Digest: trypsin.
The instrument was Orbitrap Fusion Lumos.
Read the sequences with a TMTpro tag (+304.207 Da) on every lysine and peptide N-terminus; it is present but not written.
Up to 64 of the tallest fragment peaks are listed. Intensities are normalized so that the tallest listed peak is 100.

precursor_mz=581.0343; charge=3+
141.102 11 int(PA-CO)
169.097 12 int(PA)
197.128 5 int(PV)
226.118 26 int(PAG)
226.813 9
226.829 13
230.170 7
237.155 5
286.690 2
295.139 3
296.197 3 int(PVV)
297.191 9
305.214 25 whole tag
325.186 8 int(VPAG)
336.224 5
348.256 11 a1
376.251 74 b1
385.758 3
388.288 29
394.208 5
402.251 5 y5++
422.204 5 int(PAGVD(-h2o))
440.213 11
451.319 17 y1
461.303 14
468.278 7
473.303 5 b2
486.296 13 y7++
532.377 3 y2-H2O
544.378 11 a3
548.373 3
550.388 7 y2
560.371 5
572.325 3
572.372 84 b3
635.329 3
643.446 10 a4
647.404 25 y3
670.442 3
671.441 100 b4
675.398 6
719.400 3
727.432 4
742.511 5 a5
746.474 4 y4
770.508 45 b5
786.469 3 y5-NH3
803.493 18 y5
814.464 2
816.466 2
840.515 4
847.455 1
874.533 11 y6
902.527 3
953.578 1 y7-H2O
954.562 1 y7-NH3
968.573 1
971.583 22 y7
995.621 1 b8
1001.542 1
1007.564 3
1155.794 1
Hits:
- APVVVPAGVD(-h2o)VK (prob. 0.90)
Mods: dehydration on D10
Bond coverage: 11 of 11
Precursor neutral mass: 1740.081 Da
Residues whose order the peaks leave open: none